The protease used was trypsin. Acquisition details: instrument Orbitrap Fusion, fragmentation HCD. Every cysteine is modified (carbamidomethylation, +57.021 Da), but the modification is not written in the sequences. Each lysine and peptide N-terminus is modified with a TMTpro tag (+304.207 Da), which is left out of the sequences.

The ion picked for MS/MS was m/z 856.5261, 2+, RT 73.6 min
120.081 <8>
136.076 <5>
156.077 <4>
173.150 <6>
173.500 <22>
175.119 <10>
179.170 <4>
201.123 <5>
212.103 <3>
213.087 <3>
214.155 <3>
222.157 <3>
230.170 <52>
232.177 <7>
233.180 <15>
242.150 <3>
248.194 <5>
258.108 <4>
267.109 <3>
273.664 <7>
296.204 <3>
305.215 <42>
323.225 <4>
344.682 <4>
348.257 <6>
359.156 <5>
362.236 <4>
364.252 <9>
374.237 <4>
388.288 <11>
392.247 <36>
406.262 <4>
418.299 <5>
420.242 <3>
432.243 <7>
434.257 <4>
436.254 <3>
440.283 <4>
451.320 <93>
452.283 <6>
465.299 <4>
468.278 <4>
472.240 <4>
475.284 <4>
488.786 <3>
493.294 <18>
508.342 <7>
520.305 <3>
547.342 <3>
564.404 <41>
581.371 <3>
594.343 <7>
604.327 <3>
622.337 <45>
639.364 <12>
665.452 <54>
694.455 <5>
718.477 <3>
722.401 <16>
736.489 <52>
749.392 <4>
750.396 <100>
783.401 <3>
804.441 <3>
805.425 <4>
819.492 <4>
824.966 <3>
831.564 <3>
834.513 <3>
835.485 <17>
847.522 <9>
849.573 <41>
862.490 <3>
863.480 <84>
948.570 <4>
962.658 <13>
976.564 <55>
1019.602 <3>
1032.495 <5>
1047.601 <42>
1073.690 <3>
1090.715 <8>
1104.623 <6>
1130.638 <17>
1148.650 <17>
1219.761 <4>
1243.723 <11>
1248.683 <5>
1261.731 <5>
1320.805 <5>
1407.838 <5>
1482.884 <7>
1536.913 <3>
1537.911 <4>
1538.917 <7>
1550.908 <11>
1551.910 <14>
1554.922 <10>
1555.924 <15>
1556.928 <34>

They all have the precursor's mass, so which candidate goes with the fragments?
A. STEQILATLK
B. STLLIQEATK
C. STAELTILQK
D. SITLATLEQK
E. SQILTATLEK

Option A: STEQILATLK. The counts of b and y ions that match are 18 for A, 6 for B, 6 for C, 4 for D and 7 for E.

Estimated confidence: 0.99
Assigned peaks: y1 at 451.320, y2 at 564.404, y3 at 665.452, y4 at 736.489, y5 at 849.573, y6 at 962.658, y7 at 1090.715, y8 at 1219.761, y9 at 1320.805, b1 at 392.247, b2 at 493.294, b3 at 622.337, b4 at 750.396, b5 at 863.480, b6 at 976.564, b7 at 1047.601, b8 at 1148.650, b9 at 1261.731, y4-H2O at 718.477, y5-H2O at 831.564, y7-NH3 at 1073.690, b2-H2O at 475.284, b3-H2O at 604.327, b8-H2O at 1130.638, b9-H2O at 1243.723, a1 at 364.252, a2 at 465.299, a3 at 594.343, a4 at 722.401, a5 at 835.485, a6 at 948.570, a7 at 1019.602, precursor-H2O²⁺ at 847.522, internal QI-CO at 214.155, internal QI at 242.150, internal EQ at 258.108, internal TEQ at 359.156, internal TEQI at 472.240, cleaved tag at 305.215